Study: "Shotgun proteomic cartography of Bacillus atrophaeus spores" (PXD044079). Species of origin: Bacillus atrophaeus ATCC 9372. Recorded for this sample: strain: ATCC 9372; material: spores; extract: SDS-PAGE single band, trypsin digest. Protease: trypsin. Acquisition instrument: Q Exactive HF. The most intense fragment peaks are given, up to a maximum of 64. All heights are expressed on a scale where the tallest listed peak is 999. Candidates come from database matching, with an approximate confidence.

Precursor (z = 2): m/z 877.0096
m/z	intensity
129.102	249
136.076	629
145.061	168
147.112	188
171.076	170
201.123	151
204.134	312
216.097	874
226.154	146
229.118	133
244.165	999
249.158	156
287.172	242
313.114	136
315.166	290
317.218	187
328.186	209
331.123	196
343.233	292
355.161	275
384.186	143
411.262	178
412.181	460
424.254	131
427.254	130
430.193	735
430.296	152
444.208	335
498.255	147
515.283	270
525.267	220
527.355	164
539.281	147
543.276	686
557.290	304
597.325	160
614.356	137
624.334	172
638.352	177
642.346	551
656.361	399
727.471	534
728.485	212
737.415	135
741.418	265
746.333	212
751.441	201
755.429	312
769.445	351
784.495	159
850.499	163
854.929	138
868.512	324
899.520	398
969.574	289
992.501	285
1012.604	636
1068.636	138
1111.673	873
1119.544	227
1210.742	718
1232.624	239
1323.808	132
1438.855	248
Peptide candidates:
- SGAVDIVVIDSVAALVPK - 0.99
PTMs: none | Elemental formula: C79H137N19O25 | Theoretical neutral mass: 1752.0033 Da | Mass error: +0.8 ppm | Matched intensity: 56% | Cleavages seen: 13 of 17 | Source protein: Protein RecA (recA, A0ABM5LWG4) | Precursor neutral mass: 1752.005 Da
Fragment annotation: {"y1": 147.112, "y2": 244.165, "y3": 343.233, "y5": 527.355, "y8": 784.495, "y9": 899.520, "y10": 1012.604, "y11": 1111.673, "y12": 1210.742, "y14": 1438.855, "b2": 145.061, "b3": 216.097, "b4": 315.166, "b5": 430.193, "b6": 543.276, "b7": 642.346, "b8": 741.418, "y1-H2O": 129.102, "y2-H2O": 226.154, "b5-H2O": 412.181, "b6-H2O": 525.267, "b7-H2O": 624.334, "a4": 287.172, "a6": 515.283, "DI-CO internal": 201.123, "DI internal": 229.118, "VDI internal": 328.186, "VDIV internal": 427.254}